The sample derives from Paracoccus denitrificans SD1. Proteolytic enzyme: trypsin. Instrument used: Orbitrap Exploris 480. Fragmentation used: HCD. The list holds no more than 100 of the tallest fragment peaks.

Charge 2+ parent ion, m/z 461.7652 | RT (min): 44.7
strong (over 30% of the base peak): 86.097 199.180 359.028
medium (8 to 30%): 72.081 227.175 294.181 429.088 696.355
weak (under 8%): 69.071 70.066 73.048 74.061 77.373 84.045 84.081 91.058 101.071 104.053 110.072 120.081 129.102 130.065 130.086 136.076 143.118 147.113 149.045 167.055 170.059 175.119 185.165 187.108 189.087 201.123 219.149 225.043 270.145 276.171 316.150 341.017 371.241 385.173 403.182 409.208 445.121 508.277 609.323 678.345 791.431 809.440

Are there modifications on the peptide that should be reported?
The answer is no.

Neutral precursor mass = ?
Taking the proton mass 1.00728 off the m/z and then multiplying by 2 gives 921.516 Da.

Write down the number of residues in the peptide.
8 residues long.

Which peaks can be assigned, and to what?
147.113 = y1 | 294.181 = y2 | 409.208 = y3 | 508.277 = y4 | 609.323 = y5 | 696.355 = y6 | 809.440 = y7 | 227.175 = b2 | 129.102 = y1-H2O | 130.086 = y1-NH3 | 276.171 = y2-H2O | 678.345 = y6-H2O | 791.431 = y7-H2O | 199.180 = a2 | 189.087 = ST internal | 201.123 = LS internal | 316.150 = TVD internal | 403.182 = STVD internal | 72.081 = V immonium | 74.061 = T immonium | 84.081 = K-NH3 immonium | 86.097 = L/I immonium | 120.081 = F immonium

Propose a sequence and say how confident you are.
ILSTVDFK
Conf.: very high

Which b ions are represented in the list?
b2.

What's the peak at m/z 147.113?
The signal at m/z 147.113 corresponds to y1, namely the last residue (K), charge 1+.